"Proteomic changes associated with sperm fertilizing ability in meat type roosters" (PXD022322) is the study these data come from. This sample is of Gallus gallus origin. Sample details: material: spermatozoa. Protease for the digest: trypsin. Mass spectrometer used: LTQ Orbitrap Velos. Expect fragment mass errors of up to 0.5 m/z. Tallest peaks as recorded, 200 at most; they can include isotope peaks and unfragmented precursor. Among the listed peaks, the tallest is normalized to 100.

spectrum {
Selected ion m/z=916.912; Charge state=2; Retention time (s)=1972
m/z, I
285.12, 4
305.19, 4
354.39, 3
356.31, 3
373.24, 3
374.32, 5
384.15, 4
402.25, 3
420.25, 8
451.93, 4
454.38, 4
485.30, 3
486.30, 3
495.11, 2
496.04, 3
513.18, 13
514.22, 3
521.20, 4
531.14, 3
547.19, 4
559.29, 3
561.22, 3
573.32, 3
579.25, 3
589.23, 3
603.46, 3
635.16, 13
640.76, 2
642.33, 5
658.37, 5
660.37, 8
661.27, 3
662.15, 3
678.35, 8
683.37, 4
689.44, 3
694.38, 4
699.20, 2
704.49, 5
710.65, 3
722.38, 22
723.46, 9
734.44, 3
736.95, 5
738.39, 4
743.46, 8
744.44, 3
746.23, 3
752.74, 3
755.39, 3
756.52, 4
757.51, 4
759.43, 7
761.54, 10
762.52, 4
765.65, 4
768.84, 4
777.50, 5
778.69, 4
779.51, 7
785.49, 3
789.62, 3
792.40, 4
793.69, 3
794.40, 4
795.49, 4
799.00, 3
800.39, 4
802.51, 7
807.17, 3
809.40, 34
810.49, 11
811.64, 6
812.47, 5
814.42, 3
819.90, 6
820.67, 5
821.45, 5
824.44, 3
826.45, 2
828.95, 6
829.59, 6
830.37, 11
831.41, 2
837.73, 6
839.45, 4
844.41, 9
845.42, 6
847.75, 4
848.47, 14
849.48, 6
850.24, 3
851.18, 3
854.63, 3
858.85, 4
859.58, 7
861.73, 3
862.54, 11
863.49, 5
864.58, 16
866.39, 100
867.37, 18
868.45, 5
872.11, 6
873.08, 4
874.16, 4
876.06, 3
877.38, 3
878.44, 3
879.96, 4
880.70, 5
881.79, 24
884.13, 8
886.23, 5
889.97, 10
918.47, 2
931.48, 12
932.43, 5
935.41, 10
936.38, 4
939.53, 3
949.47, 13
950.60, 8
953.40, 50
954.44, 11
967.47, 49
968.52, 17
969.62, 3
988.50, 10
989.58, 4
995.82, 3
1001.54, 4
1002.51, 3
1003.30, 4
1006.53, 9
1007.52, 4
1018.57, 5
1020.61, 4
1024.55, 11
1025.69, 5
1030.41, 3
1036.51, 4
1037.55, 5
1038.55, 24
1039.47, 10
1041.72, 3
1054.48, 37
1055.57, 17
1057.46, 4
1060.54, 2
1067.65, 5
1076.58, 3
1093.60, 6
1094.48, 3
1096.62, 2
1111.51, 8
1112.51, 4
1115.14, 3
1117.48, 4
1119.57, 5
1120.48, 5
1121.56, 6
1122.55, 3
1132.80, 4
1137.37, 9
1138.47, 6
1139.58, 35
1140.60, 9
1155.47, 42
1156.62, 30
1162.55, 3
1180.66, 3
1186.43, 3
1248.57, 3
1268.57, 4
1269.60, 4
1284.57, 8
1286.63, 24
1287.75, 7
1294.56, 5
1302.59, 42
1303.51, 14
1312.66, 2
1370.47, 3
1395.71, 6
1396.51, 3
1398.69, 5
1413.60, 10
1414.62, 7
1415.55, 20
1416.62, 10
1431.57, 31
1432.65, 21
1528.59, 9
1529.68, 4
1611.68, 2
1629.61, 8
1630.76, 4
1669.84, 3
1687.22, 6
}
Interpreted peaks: 305.19 y3+, 420.25 y4+, 521.20 y5+, 635.16 y6+, 722.38 y7+, 809.40 y8+, 866.39 y9+, 953.40 y10+, 1054.48 y11+, 1155.47 y12+, 1302.59 y13+, 1431.57 y14+, 678.35 b7+, 967.47 b10+, 1024.55 b11+, 1111.51 b12+, 1312.66 b14+, 1413.60 b15+, 1528.59 b16+, 1629.61 b17+, 848.47 y9-H2O+, 935.41 y10-H2O+, 1036.51 y11-H2O+, 864.58 y18-H2O++, 285.12 b4-H2O+, 384.15 b5-H2O+, 513.18 b6-H2O+, 660.37 b7-H2O+, 949.47 b10-H2O+, 1006.53 b11-H2O+, 1294.56 b14-H2O+, 1395.71 b15-H2O+, 1611.68 b17-H2O+, 514.22 b6-H2O+ M+1, 661.27 b7-H2O+ M+1, 723.46 y7+ M+1, 810.49 y8+ M+1, 849.48 y9-H2O+ M+1, 867.37 y9+ M+1, 950.60 b10-H2O+ M+1, 954.44 y10+ M+1, 968.52 b10+ M+1, 1007.52 b11-H2O+ M+1, 1025.69 b11+ M+1, 1055.57 y11+ M+1, 1112.51 b12+ M+1, 1156.62 y12+ M+1, 1303.51 y13+ M+1, 1432.65 y14+ M+1, 1529.68 b16+ M+1, 1630.76 b17+ M+1
ID: SASGVEFTTSGSSNTDTGK
Confidence: 90%
Competing matches: n/a
Modifications: none; Monoisotopic mass: 1831.8072 Da; Backbone bonds with an ion: 13 of 18; Neutral mass: 1831.809 Da; Order not shown by the fragments: S1-V5, G18-K19